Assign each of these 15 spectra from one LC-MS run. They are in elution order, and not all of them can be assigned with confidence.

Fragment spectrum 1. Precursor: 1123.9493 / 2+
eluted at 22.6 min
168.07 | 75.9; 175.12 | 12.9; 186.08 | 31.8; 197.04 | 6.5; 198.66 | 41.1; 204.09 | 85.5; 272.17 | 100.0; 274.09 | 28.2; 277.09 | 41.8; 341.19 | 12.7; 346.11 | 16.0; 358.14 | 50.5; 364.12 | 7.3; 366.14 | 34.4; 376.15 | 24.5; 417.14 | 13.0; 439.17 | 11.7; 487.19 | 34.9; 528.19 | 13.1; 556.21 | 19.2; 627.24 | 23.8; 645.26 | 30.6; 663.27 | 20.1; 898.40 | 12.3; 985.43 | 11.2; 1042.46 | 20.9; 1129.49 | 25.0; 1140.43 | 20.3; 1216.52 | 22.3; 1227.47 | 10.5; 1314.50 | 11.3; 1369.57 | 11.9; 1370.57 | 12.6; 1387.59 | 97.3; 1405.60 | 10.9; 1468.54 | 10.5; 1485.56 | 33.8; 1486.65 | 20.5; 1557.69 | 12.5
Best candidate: EVM[+15.9949]ESAVGNSSGSGQNEES[+79.9663]PR
Confidence: 99%
Labelled peaks:
272.17  y2
1387.59  y14-H3PO4
358.14  b3-H2O
277.09  internal-M[+15.9949]E
487.19  b4-H2O
1485.56  y14
645.26  b6-H2O
1129.49  y11-H3PO4
376.15  b3
1216.52  y12-H3PO4
1042.46  y10-H3PO4
1486.65  y15-H3PO4
1140.43  y10
663.27  b6
346.11  internal-M[+15.9949]ES-H2O
175.12  y1
341.19  y3-H3PO4
1557.69  y16-H3PO4
898.40  y8-H3PO4
439.17  y3
1314.50  y12
985.43  y9-H3PO4
1468.54  y14-NH3
1227.47  y11
364.12  internal-M[+15.9949]ES

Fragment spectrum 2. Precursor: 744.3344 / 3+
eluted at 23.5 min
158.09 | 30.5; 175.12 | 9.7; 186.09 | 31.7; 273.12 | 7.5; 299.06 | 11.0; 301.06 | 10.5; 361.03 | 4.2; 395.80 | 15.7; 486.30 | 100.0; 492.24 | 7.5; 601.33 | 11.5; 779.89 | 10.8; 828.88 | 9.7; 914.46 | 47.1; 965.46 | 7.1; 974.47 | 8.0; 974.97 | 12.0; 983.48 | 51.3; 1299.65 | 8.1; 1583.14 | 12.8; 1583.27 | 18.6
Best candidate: NASSSQASTSTKS[+79.9663]PSEDPLTR
Confidence: 90%
Labelled peaks:
486.30  y4
983.48  y9-H3PO4
914.46  y8
186.09  b2
158.09  a2
974.97  y19-H3PO4 2+ M+1
601.33  y5
779.89  y15-H3PO4 2+
828.88  y15 2+
175.12  y1
1299.65  y12-H3PO4
974.47  y19-H3PO4 2+
273.12  b3
492.24  y9-H3PO4 2+

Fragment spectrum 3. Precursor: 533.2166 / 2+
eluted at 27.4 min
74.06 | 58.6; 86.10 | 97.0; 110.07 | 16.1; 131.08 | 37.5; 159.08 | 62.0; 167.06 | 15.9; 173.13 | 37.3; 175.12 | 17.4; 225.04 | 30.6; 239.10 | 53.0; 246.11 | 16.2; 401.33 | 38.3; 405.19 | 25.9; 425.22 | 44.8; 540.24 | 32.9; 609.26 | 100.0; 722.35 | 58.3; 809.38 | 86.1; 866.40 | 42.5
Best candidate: TGSLS[+79.9663]DYSR
Confidence: 99%
Labelled peaks:
609.26  y5-H3PO4
86.10  immonium L/I
809.38  y7-H3PO4
159.08  b2
74.06  a1
722.35  y6-H3PO4
425.22  y3
866.40  y8-H3PO4
131.08  a2
540.24  y4
405.19  y7-H3PO4 2+
175.12  y1
246.11  b3

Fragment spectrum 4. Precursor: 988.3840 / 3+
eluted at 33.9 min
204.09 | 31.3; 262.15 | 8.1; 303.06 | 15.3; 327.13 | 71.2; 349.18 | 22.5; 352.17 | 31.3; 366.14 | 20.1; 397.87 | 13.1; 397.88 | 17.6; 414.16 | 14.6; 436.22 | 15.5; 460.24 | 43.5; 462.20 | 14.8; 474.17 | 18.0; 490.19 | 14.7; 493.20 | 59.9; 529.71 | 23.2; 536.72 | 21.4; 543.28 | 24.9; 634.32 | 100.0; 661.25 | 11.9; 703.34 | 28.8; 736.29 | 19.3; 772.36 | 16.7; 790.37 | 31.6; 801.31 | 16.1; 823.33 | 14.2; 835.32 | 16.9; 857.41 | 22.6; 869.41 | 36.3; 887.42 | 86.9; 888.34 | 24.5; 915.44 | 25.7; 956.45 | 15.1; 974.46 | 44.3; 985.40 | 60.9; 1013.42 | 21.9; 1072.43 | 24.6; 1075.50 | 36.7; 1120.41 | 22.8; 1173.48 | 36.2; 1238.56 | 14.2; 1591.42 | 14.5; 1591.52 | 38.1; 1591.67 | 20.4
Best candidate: SGSMEEDVDTSPGGDYYTSPSS[+79.9663]PTSSSR
Confidence: 90%
Labelled peaks:
634.32  y6
887.42  y9-H3PO4
327.13  internal-PGGD
985.40  y9
493.20  y9 2+
974.46  y10-H3PO4
1075.50  y11-H3PO4
1173.48  y11
790.37  y8-H3PO4
352.17  y7-H3PO4 2+
703.34  y7-H3PO4
1072.43  y10
888.34  y8
1120.41  b11-H2O
349.18  y3
536.72  y10 2+
474.17  b5-H2O
835.32  b8
801.31  y7
436.22  y4
490.19  internal-PGGDY
1238.56  y12-H3PO4
262.15  y2

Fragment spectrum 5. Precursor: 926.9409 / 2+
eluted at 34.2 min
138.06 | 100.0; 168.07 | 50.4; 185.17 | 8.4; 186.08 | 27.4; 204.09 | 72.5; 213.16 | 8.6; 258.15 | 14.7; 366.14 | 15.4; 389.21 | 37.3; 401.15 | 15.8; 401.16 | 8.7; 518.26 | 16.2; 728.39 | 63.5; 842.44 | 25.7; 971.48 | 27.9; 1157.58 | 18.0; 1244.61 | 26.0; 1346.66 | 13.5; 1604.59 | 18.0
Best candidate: IVS[+79.9663]QTSSVENPLENQK
Confidence: 85%
Other candidates: IVSQT[+79.9663]SSVENPLENQK [10%]
Labelled peaks for the leading candidate:
728.39  y6
389.21  y3
971.48  y8
1244.61  y11
842.44  y7
1157.58  y10
518.26  y4
258.15  y2-NH3
213.16  b2
185.17  a2

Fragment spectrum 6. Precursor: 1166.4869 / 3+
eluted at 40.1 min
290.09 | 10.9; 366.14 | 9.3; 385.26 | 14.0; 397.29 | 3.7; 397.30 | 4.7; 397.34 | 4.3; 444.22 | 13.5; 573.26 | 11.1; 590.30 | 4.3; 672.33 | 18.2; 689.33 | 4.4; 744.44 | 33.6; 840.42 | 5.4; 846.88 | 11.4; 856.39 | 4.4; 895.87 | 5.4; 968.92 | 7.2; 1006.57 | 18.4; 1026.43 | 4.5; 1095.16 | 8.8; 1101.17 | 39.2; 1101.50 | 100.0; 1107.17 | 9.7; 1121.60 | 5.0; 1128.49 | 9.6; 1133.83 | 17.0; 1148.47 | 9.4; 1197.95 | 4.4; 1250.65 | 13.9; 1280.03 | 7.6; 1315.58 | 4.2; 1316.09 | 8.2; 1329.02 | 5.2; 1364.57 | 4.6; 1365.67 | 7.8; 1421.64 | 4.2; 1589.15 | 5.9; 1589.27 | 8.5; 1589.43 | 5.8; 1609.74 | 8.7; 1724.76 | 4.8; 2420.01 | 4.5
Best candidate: ARTDEVPAGGS[+79.9663]RS[+79.9663]EAEDEDDEDYVPYVPLR
Confidence: 90%
Labelled peaks:
744.44  y6
1006.57  y8
672.33  b6
1133.83  p-H3PO4 3+
385.26  y3
1250.65  y10
444.22  b4
573.26  b5
1609.74  y13
1365.67  y11
840.42  b8
895.87  b17-H3PO4 2+
1121.60  y9
1724.76  y14
1364.57  y24-H3PO4 2+
590.30  b12-H3PO4 2+

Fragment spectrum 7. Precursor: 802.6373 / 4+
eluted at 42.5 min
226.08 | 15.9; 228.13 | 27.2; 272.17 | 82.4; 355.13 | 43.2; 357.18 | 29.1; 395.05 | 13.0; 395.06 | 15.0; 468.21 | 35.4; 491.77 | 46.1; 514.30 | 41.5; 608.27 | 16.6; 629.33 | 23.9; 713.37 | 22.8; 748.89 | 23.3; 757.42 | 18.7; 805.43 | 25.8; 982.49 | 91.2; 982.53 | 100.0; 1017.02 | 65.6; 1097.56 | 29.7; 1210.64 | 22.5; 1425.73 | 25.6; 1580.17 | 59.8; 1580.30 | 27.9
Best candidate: NLESSTGFQIPS[+79.9663]QELASQIDPQKDIEPR
Confidence: 80%
Labelled peaks:
982.53  y8
272.17  y2
1017.02  y18-H3PO4 2+
491.77  y8 2+
514.30  y4
1097.56  y9
357.18  b3
228.13  b2
805.43  y14 2+
1425.73  y12
629.33  y5
748.89  y13 2+
713.37  y12 2+
1210.64  y10
757.42  y6

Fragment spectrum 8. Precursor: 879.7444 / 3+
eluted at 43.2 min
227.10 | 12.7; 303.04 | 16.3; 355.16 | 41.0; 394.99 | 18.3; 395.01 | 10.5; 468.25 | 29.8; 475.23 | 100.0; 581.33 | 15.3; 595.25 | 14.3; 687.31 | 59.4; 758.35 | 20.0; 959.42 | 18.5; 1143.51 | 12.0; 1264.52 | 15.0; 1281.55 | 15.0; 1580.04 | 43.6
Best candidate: SAIPEQIISSTLSS[+79.9663]PSSNAPDPC[+57.0215]AK
Confidence: 30%
Other candidates: SAIPEQIISSTLS[+79.9663]SPSSNAPDPC[+57.0215]AK [10%]; S[+79.9663]AIPEQIISSTLSSPSSNAPDPC[+57.0215]AK [5%]
Labelled peaks for the leading candidate:
475.23  y4
687.31  y6
355.16  internal-PEQ
468.25  internal-IPEQ
758.35  y7
959.42  y9
581.33  internal-PEQII
227.10  internal-PE
1143.51  y11

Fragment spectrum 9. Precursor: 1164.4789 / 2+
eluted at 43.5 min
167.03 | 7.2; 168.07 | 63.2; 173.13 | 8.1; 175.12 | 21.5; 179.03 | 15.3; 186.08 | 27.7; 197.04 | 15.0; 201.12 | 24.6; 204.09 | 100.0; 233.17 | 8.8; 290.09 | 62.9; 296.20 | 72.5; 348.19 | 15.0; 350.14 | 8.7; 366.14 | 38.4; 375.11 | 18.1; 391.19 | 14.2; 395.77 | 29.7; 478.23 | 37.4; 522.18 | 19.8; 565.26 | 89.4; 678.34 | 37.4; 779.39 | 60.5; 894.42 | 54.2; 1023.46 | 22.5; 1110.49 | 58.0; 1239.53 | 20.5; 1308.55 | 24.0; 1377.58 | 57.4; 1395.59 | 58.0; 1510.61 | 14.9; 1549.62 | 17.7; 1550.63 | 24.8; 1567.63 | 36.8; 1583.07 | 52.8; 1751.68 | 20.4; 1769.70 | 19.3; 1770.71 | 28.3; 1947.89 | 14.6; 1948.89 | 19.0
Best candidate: LSLFSDGDSS[+79.9663]ESEDTLSSSER
Confidence: 90%
Other candidates: LSLFSDGDS[+79.9663]SESEDTLSSSER [5%]
Labelled peaks for the leading candidate:
565.26  y5
296.20  b3-H2O
779.39  y7
1110.49  y10
1395.59  y13-H3PO4
894.42  y8
478.23  y4
678.34  y6
1567.63  y15-H3PO4
1770.71  y17-H3PO4 M+1
201.12  b2
1308.55  y12-H3PO4
1023.46  y9
175.12  y1
1239.53  y11
1769.70  y17-H3PO4
375.11  internal-SDGD
348.19  internal-SLF
1510.61  y14-H3PO4
391.19  y3
350.14  internal-FSD
173.13  a2

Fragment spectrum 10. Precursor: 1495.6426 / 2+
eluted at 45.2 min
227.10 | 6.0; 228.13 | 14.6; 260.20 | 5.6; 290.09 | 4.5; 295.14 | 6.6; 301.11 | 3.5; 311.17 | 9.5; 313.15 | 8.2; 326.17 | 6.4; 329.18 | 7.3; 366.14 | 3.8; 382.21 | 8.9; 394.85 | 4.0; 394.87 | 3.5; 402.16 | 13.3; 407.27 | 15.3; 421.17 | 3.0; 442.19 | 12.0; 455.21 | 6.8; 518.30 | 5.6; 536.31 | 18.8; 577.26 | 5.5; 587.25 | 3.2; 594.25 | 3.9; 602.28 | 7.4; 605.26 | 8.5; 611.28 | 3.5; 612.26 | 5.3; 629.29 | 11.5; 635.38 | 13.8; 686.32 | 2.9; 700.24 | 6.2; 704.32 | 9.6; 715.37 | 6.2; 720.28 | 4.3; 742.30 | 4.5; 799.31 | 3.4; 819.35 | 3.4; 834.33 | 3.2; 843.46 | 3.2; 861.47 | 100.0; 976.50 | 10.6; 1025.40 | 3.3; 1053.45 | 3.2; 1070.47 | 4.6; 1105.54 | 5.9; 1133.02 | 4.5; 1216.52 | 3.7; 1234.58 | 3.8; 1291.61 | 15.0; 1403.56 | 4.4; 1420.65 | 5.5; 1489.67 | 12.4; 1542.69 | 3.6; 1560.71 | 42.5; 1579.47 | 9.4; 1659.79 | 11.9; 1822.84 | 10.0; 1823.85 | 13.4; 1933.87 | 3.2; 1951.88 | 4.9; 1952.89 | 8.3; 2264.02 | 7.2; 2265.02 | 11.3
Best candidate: NLTANDPSQEYVAS[+79.9663]EGEEDPEVEFLK
Confidence: 99%
Labelled peaks:
861.47  y7
1560.71  y14-H3PO4
536.31  y4
407.27  y3
1291.61  y11
228.13  b2
635.38  y5
1823.85  y16-H3PO4 M+1
402.16  internal-TAND
1489.67  y13-H3PO4
442.19  internal-PSQE
1659.79  y15-H3PO4
629.29  b6
2265.02  y20-H3PO4 M+1
976.50  y8
1822.84  y16-H3PO4
704.32  internal-PSQEYV
311.17  b3-H2O
382.21  b4-H2O
605.26  internal-PSQEY
1952.89  y17-H3PO4 M+1
313.15  internal-PSQ
602.28  internal-PEVEF
329.18  b3
2264.02  y20-H3PO4
455.21  internal-PEVE
295.14  internal-PSQ-H2O
326.17  internal-PEV
715.37  internal-PEVEFL
227.10  internal-PE
1105.54  y9
260.20  y2
518.30  y4-H2O
1420.65  y12
612.26  b6-NH3
1951.88  y17-H3PO4
1070.47  b10
1234.58  y10
1216.52  b11-NH3
611.28  b6-H2O
301.11  internal-AND
1053.45  b10-NH3
843.46  y7-H2O
421.17  internal-QEY

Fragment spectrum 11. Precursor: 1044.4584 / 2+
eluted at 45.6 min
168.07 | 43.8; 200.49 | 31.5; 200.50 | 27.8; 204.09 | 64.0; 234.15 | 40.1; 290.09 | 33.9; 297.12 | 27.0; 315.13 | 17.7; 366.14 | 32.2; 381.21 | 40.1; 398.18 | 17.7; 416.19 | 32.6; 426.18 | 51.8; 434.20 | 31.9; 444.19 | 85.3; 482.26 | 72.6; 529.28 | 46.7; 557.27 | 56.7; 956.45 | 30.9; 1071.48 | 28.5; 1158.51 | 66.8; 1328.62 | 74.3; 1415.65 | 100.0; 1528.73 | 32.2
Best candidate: S[+79.9663]SGTFLSGLSDC[+57.0215]TNVTFSK
Confidence: 50%
Other candidates: SS[+79.9663]GTFLSGLSDC[+57.0215]TNVTFSK [30%]; SSGT[+79.9663]FLSGLSDC[+57.0215]TNVTFSK [20%]
Labelled peaks for the leading candidate:
1415.65  y13
1328.62  y12
482.26  y4
1158.51  y10
381.21  y3
234.15  y2
1528.73  y14
956.45  y8
1071.48  y9
315.13  b4-H3PO4

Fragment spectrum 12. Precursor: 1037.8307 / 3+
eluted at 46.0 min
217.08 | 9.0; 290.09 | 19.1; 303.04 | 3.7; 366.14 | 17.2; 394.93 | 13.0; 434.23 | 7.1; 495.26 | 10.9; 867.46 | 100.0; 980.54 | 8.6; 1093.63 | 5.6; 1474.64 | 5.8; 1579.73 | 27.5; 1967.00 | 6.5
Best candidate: SELPDS[+79.9663]PEPVTEINEDSVLIPPTAQPEK
Confidence: 45%
Other candidates: SELPDSPEPVTEINEDS[+79.9663]VLIPPTAQPEK [5%]
Labelled peaks for the leading candidate:
867.46  y8
495.26  internal-PPTAQ
217.08  b2
980.54  y9
434.23  y8 2+
1474.64  b13
1093.63  y10

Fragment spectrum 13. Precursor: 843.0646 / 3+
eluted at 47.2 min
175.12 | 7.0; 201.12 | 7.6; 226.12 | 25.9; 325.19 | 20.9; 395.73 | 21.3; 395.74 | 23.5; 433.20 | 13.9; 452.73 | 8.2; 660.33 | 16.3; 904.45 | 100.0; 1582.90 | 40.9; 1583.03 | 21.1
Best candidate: EVPQVSYLDS[+79.9663]PSLQPFQVEER
Confidence: 35%
Other candidates: EVPQVSYLDSPS[+79.9663]LQPFQVEER [10%]; EVPQVSY[+79.9663]LDSPSLQPFQVEER [10%]; EVPQVS[+79.9663]YLDSPSLQPFQVEER [5%]
Labelled peaks for the leading candidate:
904.45  y7
226.12  internal-PQ
325.19  internal-VPQ
660.33  y5
433.20  y3
452.73  y7 2+
201.12  a2
175.12  y1

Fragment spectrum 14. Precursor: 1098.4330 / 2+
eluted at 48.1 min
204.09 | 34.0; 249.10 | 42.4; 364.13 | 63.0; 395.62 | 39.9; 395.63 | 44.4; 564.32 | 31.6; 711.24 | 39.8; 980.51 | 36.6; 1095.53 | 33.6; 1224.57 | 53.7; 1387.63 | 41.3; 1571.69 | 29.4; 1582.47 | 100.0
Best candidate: [-17.0265]-QHDYS[+79.9663]DYEDSSLEFLER
Confidence: 99%
Labelled peaks:
364.13  b3
1224.57  y10
249.10  b2
1387.63  y11
711.24  b6-H3PO4
980.51  y8
1095.53  y9
564.32  y4
1571.69  y13-H3PO4

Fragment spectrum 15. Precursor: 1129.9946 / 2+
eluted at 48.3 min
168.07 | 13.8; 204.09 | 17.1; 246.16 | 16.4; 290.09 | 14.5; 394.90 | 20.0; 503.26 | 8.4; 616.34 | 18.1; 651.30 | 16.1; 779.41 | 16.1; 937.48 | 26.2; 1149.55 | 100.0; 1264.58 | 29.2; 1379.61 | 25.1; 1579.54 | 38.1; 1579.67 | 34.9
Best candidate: ELDLS[+79.9663]ELDDPDSAYLQEAR
Confidence: 90%
Labelled peaks:
1149.55  y10
1264.58  y11
937.48  y8
1379.61  y12
616.34  y5
246.16  y2
779.41  y6
503.26  y4

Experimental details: The material is from Homo sapiens. Sample conditions: strain: U2OS; material: cells; genotype: stable HA-RelA expression; treatment: etoposide; dose: 50 µM; time: 30 min; medium: DMEM with 10% FBS; extract: anti-HA RelA immunoprecipitation, TiO2 phosphopeptide enrichment. Proteins were proteolysed with trypsin. These are HCD spectra acquired on Q Exactive HF.